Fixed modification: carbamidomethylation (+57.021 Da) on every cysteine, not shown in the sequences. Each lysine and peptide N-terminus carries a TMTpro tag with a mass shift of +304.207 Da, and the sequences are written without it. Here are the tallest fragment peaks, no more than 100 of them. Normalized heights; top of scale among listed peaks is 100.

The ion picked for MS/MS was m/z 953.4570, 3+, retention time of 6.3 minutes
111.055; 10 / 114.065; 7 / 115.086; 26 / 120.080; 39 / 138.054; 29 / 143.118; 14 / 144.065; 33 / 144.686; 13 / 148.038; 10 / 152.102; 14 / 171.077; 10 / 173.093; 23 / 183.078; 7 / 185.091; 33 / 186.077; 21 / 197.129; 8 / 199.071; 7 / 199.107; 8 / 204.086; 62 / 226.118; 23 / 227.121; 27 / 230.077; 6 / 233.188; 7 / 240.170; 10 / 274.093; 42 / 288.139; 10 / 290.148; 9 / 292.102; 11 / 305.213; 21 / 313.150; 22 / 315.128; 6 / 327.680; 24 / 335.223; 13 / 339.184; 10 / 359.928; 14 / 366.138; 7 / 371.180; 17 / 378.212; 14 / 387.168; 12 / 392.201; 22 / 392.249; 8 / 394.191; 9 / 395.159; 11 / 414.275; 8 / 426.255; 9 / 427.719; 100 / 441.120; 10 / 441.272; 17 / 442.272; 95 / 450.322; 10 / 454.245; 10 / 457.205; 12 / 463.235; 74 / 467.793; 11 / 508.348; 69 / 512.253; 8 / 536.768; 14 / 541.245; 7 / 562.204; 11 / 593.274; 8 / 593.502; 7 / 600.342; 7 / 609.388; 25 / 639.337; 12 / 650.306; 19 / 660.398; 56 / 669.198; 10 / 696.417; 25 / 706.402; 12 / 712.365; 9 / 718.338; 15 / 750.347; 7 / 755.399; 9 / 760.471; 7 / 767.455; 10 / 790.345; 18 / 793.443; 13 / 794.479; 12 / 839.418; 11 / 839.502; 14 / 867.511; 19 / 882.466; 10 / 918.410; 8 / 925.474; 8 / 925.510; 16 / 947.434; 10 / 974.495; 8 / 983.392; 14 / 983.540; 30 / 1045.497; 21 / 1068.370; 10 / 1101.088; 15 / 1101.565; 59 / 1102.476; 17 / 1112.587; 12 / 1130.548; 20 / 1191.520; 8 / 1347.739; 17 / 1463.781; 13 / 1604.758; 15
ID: HPDEAAFFDTASTGK with O-linked sugar of composition HexNAc1Hex1NeuAc1 (+656.228 Da) (unlocalised) (confidence 90%)
Measured neutral mass: 2857.349 Da
Assignments:
immonium F	120.080
HexNAc fragment	138.054
HexNAc fragment	144.065
internal TA	173.093
HexNAc-H2O	186.077
HexNAc	204.086
NeuAc-H2O	274.093
internal AAF	290.148
NeuAc	292.102
cleaved tag	305.213
b3²⁺	327.680
HexHexNAc	366.138
b4²⁺	392.201
a1	414.275
b5²⁺	427.719
b1	442.272
b6²⁺	463.235
y2	508.348
b7²⁺	536.768
y3	609.388
y9²⁺	639.337
y4	696.417
b10²⁺	718.338
y5	767.455
b6	925.474
y7	983.540
Y0²⁺	1101.565
y8-H2O	1112.587

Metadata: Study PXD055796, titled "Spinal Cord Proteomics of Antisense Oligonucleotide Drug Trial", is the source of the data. In terms of species, the sample is from Homo sapiens. Recorded for this sample: run type: fraction series; material: spinal cord tissue; extract: high-pH reversed-phase peptide fraction; fraction: 55. The digestion used trypsin. Mass spectrometer: Orbitrap Astral. Fragmentation method: HCD.